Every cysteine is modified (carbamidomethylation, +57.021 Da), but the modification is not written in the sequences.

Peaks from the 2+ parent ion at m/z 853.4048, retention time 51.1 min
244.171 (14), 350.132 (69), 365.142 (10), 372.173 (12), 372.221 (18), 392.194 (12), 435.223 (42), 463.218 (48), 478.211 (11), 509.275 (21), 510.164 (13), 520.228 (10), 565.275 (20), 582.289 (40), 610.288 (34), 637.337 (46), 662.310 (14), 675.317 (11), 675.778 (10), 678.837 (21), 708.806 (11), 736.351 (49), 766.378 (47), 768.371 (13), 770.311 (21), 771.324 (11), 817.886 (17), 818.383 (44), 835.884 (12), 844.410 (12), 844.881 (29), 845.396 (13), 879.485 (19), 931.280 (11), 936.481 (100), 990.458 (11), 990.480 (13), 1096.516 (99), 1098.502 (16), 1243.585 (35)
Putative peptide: AYDLFCGLEQHGAPK - firm
PTMs: only the fixed ones
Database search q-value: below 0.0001
Source protein: Sodium/glucose cotransporter 1 (SLC5A1, P13866)
Residues: 605-619
Organism: Homo sapiens
Residues whose order the peaks leave open: G12-K15
Peak labels: b3 = 350.13, y4 = 372.22, a4 = 435.22, b4 = 463.22, internal LFCG = 478.21, y5 = 509.28, a5 = 582.29, b5 = 610.29, y6 = 637.34, y12++ = 678.84, y13++ = 736.35, y7 = 766.38, b6 = 770.31, y14++ = 817.89, prec-H2O++ = 844.41, prec-NH3++ = 844.88, y8 = 879.49, y9 = 936.48, y10 = 1096.52, y11 = 1243.59

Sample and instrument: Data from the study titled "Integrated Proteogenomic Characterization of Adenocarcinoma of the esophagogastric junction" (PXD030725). Source organism: Homo sapiens. Sample details: material: esophagogastric junction tissue. enzyme=trypsin. The instrument used was autoflex.